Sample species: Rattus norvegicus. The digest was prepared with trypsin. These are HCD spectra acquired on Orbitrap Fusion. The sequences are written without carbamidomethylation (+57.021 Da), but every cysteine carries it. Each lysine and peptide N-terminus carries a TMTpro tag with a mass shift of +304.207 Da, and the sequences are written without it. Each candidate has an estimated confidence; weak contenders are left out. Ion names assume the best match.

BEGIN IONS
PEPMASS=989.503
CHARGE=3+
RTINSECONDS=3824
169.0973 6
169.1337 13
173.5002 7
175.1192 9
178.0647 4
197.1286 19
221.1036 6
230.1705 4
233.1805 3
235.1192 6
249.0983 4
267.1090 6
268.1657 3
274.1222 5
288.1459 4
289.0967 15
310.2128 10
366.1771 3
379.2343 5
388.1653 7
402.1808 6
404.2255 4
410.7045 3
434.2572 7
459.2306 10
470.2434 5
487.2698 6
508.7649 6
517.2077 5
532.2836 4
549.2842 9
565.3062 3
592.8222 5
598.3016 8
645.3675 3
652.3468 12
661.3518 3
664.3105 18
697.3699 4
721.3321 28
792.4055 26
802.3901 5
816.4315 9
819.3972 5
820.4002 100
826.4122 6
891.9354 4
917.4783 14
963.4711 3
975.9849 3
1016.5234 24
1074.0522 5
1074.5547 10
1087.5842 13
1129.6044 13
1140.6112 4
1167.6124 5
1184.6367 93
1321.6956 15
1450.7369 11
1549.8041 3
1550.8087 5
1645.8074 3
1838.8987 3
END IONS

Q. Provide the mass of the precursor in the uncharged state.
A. Using (m/z − 1.00728) × 3, the mass is 2965.487 Da.

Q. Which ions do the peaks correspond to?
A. 175.1192 [y1]; 404.2255 [y3]; 532.2836 [y4]; 645.3675 [y5]; 816.4315 [y7]; 917.4783 [y8]; 1087.5842 [y10]; 1184.6367 [y11]; 592.8222 [y11²⁺]; 1321.6956 [y12]; 661.3518 [y12²⁺]; 1450.7369 [y13]; 1549.8041 [y14]; 1074.0522 [y19²⁺]; 434.2572 [b1]; 549.2842 [b2]; 664.3105 [b3]; 721.3321 [b4]; 820.4002 [b5]; 1016.5234 [b7]; 1129.6044 [b8]; 1645.8074 [b12]; 891.9354 [b13²⁺]; 975.9849 [b15²⁺]; 1167.6124 [y11-NH3]; 652.3468 [y12-H2O²⁺]; 802.3901 [b5-H2O]; 792.4055 [a5]; 169.0973 [int PA]; 169.1337 [int VP-CO]; 197.1286 [int VP]; 235.1192 [int HP]; 249.0983 [int EH-H2O]; 267.1090 [int EH]; 268.1657 [int PAV]; 274.1222 [int IC]; 289.0967 [int CQ]; 310.2128 [int PVI]; 366.1771 [int VEH]; 388.1653 [int CQV]; 402.1808 [int ICQ]; 470.2434 [int PVIC]; 517.2077 [int CQVE]; 598.3016 [int PVICQ]; 697.3699 [int PVICQV]; 1074.5547 [y19²⁺ 13C]; 1550.8087 [y14 13C]

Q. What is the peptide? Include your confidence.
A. EDDGVPVICQVEHPAVTGNLQTQR
Estimated confidence: 0.99